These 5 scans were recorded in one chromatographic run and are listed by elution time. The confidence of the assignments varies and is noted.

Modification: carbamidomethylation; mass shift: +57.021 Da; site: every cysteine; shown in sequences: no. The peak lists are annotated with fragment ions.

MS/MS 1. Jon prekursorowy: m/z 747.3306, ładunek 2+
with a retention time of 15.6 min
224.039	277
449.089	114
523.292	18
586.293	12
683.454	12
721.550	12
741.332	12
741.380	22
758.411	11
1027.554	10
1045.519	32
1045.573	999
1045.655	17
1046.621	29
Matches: no confident match

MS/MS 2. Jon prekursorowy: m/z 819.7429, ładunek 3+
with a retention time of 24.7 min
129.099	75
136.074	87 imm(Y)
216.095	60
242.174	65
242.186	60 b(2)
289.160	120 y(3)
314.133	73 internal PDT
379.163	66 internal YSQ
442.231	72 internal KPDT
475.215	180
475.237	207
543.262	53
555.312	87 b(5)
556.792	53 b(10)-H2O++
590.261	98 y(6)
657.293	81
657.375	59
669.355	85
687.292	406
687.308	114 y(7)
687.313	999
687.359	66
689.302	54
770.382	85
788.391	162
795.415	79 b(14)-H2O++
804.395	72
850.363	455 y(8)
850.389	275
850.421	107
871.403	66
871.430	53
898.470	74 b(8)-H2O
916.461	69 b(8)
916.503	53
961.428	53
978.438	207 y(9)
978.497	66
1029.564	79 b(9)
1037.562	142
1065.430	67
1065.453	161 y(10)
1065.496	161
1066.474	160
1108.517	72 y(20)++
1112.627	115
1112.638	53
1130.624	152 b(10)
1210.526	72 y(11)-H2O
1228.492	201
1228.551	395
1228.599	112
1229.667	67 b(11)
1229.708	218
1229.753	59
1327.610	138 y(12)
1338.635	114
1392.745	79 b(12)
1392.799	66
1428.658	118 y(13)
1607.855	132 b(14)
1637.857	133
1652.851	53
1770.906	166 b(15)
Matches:
#1 LKPDTPYTITVYSQYPDGEGGR	high
Explained intensity: 35%

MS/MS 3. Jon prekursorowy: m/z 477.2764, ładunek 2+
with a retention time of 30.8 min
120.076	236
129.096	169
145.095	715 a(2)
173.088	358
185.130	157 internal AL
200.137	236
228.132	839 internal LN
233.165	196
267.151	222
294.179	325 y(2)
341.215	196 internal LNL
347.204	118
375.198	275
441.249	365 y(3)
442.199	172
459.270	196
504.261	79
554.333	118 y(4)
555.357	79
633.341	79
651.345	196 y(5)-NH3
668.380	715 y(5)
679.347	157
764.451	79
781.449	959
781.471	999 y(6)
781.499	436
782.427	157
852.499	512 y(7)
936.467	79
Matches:
#1 TALNLFFK	high
Explained intensity: 55%

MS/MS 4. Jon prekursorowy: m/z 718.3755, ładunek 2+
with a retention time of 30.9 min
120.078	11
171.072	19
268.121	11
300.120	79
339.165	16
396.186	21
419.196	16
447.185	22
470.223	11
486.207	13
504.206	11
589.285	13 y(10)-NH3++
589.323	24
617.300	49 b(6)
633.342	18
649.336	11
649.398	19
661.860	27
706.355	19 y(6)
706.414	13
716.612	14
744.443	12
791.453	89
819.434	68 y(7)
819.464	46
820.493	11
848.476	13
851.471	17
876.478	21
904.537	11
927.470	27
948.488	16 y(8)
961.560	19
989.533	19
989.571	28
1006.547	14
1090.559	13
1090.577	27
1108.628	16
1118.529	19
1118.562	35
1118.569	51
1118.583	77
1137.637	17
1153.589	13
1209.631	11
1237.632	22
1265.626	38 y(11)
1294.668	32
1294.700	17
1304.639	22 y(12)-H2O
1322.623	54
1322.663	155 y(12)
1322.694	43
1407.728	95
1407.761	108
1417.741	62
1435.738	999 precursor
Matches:
#1 LGAM(+15.99)VEISTEELK	fairly high
Explained intensity: 50%

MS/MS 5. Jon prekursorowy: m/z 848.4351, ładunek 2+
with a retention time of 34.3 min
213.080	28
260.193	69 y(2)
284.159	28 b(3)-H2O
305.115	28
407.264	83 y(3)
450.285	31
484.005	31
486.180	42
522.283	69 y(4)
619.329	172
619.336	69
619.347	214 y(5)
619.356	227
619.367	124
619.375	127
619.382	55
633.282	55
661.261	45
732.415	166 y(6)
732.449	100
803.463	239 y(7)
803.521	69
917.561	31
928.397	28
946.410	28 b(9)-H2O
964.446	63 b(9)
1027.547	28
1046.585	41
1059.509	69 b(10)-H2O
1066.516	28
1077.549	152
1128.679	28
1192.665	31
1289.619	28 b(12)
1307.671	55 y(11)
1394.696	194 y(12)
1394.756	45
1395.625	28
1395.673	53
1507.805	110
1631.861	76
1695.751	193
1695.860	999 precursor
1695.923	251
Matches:
#1 TSISDM(+15.99)ELALPDFLK	high
Explained intensity: 50%

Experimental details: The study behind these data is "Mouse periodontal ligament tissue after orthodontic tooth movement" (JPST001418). Derived from Mus musculus. The sample: strain: C57BL/6J; material: periodontal ligament, distal side (tension); treatment: orthodontic tooth movement (Ni-Ti coil spring, 25 gf); time: 14 days. The protein sample was treated with trypsin for digestion. Mass spectrometer: TripleTOF 5600.